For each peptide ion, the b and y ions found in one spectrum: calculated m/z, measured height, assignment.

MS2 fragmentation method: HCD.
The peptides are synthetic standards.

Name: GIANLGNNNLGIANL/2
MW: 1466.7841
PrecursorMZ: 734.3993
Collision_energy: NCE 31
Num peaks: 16
132.102 34 y1
171.113 55 b2
242.150 34 b3
246.145 100 y2
317.182 37 y3
356.193 28 b4
430.266 8 y4
469.277 29 b5
487.287 12 y5
526.298 7 b6
640.341 8 b7
868.427 17 b9
981.511 27 b10
1038.533 45 b11
1151.617 12 b12
1222.654 45 b13

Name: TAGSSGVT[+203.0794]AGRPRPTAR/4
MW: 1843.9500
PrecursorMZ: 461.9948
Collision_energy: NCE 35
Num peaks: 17
173.092 100 b2
175.119 62 y1
230.114 14 b3
349.209 13 y6++
444.257 18 y4
455.770 2 y8++
481.267 5 y12+++
491.289 19 y9++
500.258 9 b14+++
510.278 4 y13+++
539.289 16 y14+++
558.296 76 y15+++
581.975 20 y16+++
643.352 13 y10++
697.410 12 y6
721.397 3 y12++
764.913 5 y13++

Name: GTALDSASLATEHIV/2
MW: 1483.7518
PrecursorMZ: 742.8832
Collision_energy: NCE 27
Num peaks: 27
118.086 1 y1
159.076 7 b2
230.114 32 b3
231.170 5 y2
343.198 24 b4
368.229 26 y3
458.225 22 b5
545.257 11 b6
598.320 37 y5
616.294 12 b7
627.802 5 b13++
628.330 11 y12++
663.849 2 y13++
669.357 47 y6
684.344 3 b14++
703.326 5 b8
782.441 25 y7
816.410 18 b9
869.473 71 y8
887.447 41 b10
940.510 36 y9
1027.542 59 y10
1117.537 1 b12
1142.569 100 y11
1254.596 2 b13
1255.653 20 y12
1326.690 7 y13

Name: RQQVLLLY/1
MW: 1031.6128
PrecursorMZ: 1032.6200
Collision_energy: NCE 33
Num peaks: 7
285.167 27 b2
295.165 5 y2
413.226 14 b3
512.294 22 b4
625.378 33 b5
738.462 44 b6
851.546 100 b7

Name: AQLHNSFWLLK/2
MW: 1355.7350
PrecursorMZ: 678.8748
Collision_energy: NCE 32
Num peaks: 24
147.113 66 y1
200.103 100 b2
260.197 66 y2
313.187 10 b3
373.281 23 y3
399.698 1 b7++
450.246 20 b4
492.738 14 b8++
522.785 65 y8++
549.280 6 b9++
559.360 17 y4
564.289 16 b5
579.327 34 y9++
643.356 3 y10++
651.321 12 b6
706.429 7 y5
793.461 20 y6
798.389 33 b7
907.504 51 y7
984.469 49 b8
1044.562 43 y8
1097.553 39 b9
1157.647 23 y9
1210.637 9 b10

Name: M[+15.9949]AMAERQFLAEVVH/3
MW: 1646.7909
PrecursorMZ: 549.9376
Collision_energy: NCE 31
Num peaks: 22
156.077 100 y1
219.080 28 b2
255.145 25 y2
277.650 1 y5++
350.120 12 b3
354.214 7 y3
417.683 4 b7++
483.256 8 y4
491.218 4 b8++
547.760 3 b9++
549.806 7 y9++
554.293 20 y5
583.278 4 b10++
614.328 9 y10++
647.800 2 b11++
649.846 39 y11++
667.377 7 y6
715.366 41 y12++
750.885 17 y13++
814.446 2 y7
834.360 3 b7
981.428 3 b8

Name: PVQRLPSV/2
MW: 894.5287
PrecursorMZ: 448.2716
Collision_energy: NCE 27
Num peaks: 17
118.086 4 y1
197.128 23 b2
205.118 1 y2
241.148 1 b4++
297.690 8 b5++
302.171 19 y3
325.187 3 b3
346.216 9 b6++
389.732 18 b7++
399.745 3 y7++
415.255 2 y4
481.288 8 b4
571.356 11 y5
594.372 24 b5
699.415 100 y6
778.457 8 b7
798.483 46 y7

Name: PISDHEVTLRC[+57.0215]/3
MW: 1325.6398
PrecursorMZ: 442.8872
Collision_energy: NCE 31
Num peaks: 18
179.048 21 y1
211.144 9 b2
275.635 32 b5++
335.150 18 y2
340.156 30 b6++
389.690 3 b7++
413.203 18 b4
440.214 4 b8++
448.234 38 y3
457.729 39 y7++
515.243 11 y8++
549.281 100 y4
550.262 48 b5
558.759 51 y9++
615.301 47 y10++
648.350 73 y5
679.305 8 b6
777.392 40 y6

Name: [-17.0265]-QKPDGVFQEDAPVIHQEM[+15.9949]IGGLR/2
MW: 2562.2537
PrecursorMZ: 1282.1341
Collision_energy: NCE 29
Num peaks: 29
175.119 32 y1
240.134 6 b2
288.203 4 y2
345.224 11 y3
402.246 49 y4
452.214 23 b4
509.235 7 b5
515.330 17 y5
608.304 51 b6
662.365 20 y6
718.888 5 y13++
755.372 29 b7
791.408 18 y7
883.431 23 b8
919.467 29 y8
978.486 9 y17++
1012.473 24 b9
1056.526 98 y9
1127.500 100 b10
1169.609 29 y10
1198.537 36 b11
1268.678 5 y11
1365.731 51 y12
1394.659 17 b13
1436.768 43 y13
1507.743 15 b14
1551.795 10 y14
1644.802 8 b15
1680.837 8 y15

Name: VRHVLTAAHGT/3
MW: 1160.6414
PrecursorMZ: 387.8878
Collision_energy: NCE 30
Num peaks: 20
120.066 10 y1
177.087 3 y2
197.121 14 b3++
246.656 15 b4++
256.177 17 b2
303.198 6 b5++
314.146 30 y3
353.722 7 b6++
385.183 11 y4
389.240 14 b7++
393.236 100 b3
424.759 8 b8++
456.220 16 y5
492.304 65 b4
557.268 32 y6
605.388 6 b5
670.352 8 y7
706.436 2 b6
777.473 4 b7
848.510 6 b8

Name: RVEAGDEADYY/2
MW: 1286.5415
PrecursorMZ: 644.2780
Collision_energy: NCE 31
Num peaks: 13
182.081 23 y1
256.177 1 b2
345.145 14 y2
379.177 3 b7++
385.219 5 b3
414.696 2 b8++
456.257 3 b4
513.278 4 b5
628.305 17 b6
757.348 21 b7
828.385 9 b8
943.412 100 b9
1106.475 14 b10

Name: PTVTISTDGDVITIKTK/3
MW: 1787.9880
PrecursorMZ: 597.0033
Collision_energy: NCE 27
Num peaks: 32
147.113 38 y1
199.108 33 b2
248.160 22 y2
295.697 5 y5++
298.176 14 b3
352.239 18 y6++
376.255 16 y3
399.224 32 b4
401.773 14 y7++
459.287 12 y8++
487.798 14 y9++
489.340 17 y4
512.308 39 b5
590.387 100 y5
595.835 13 y11++
599.340 13 b6
639.351 46 y12++
695.893 32 y13++
703.471 97 y6
746.417 61 y14++
771.425 4 b15++
795.951 60 y15++
802.540 23 y7
815.415 16 b8
846.475 46 y16++
872.436 4 b9
917.567 5 y8
974.588 16 y9
987.463 61 b10
1086.531 18 b11
1089.615 10 y10
1277.695 13 y12